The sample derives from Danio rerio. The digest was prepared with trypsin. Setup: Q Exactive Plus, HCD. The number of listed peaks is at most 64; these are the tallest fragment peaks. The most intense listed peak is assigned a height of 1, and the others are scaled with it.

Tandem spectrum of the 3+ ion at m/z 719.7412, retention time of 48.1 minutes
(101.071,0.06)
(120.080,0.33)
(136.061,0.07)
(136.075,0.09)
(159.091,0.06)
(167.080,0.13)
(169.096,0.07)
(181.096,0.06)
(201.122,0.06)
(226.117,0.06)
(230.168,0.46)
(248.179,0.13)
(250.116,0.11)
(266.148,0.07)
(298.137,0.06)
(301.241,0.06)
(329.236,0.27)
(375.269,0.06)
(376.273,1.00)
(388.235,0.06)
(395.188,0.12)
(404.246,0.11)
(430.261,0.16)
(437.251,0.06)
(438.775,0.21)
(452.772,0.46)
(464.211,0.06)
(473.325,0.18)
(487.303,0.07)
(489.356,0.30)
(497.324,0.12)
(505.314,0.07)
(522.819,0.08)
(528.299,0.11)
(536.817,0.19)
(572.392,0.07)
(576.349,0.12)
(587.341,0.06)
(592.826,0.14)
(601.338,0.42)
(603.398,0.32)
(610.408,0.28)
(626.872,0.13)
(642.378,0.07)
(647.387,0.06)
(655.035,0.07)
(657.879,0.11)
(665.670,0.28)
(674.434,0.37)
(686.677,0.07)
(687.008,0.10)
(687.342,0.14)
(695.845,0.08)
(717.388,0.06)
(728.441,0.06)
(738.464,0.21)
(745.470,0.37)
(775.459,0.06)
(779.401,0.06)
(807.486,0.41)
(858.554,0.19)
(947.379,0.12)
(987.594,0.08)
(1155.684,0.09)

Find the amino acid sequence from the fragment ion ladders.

Charge 3+ and m/z 719.7412 put the neutral mass of the precursor at 2156.202 Da.

Start at 19.018 (water plus a proton) and follow the y series from the C-terminus:
y1 376.273: +357.255 = K(+229.16)
y2 489.356: +113.083 = L/I
y3 603.398: +114.042 = N
y4 674.434: +71.036 = A
y5 745.470: +71.036 = A
y6 858.554: +113.084 = L/I
y7 987.594: +129.040 = E
y9 1155.684: +168.090 = possibly A + P (order not shown)
Between the last y ion and the whole peptide (MH+): 1001.53 = a gap (residues unknown)

b series, N-terminal end first, starting from the mass of a proton (1.007):
b1 329.236: +328.229 = V with the terminal +229.16
b3 497.324: +168.088 = possibly A + P (order not shown)
b4 610.408: +113.084 = L/I
b5 738.464: +128.056 = Q

Across the two ladders, b 738.464 to the complement of y 1155.684: 264.07 = a gap (residues unknown)

Putting the steps together: [TMT6plex]-V(168.088 Da)LQ(264.07 Da)(168.090 Da)ELAANLK[TMT6plex]. This is not a full sequence. I and L are not distinguished.

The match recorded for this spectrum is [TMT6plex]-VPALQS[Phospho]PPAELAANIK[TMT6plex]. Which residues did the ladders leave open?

- PA: calculated 168.090, observed 168.088
- S[Phospho]P: calculated 264.051, observed 264.07
- PA: calculated 168.090, observed 168.090
Its calculated mass is 2156.201 Da, and the precursor gives 2156.202.

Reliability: 0.99
Labelled peaks: 376.273 -> y1 | 230.168 -> whole tag | 807.486 -> b6-H3PO4 | 745.470 -> y5 | 674.434 -> y4 | 603.398 -> y3 | 489.356 -> y2 | 610.408 -> b4 | 329.236 -> b1 | 738.464 -> b5 | 858.554 -> y6 | 626.872 -> y10++ | 395.188 -> PPAE internal | 497.324 -> b3 | 1155.684 -> y9 | 987.594 -> y7 | 266.148 -> PPA internal | 169.096 -> PA internal | 298.137 -> PAE internal | 301.241 -> a1 | 728.441 -> y5-NH3 | 101.071 -> immonium Q